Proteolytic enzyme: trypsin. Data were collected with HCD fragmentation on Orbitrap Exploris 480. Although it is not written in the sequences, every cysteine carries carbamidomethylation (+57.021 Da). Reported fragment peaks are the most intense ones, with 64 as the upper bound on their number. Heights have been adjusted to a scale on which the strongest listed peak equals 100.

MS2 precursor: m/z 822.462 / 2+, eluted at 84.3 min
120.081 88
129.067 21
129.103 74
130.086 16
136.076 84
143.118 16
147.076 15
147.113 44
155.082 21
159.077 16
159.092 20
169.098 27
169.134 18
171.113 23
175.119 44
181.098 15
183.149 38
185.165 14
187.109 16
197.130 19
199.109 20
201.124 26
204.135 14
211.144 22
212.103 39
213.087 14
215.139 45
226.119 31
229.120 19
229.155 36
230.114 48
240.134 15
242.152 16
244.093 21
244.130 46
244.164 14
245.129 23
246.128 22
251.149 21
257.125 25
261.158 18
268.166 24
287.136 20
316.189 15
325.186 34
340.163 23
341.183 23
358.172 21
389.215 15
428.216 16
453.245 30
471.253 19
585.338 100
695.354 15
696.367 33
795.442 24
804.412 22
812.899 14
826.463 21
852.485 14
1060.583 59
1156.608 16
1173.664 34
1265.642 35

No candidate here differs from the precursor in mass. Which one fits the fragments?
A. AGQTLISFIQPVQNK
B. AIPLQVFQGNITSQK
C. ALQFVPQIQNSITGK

A.

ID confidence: near certain, 99%
What each peak is: 147.113 (y1), 261.158 (y2), 389.215 (y3), 585.338 (y5), 1060.583 (y9), 1173.664 (y10), 129.067 (b2), 257.125 (b3), 358.172 (b4), 471.253 (b5), 129.103 (y1-H2O), 130.086 (y1-NH3), 244.130 (y2-NH3), 696.367 (y6-NH3), 340.163 (b4-H2O), 453.245 (b5-H2O), 287.136 (GQT internal), 325.186 (QPV internal), 120.081 (Imm-F)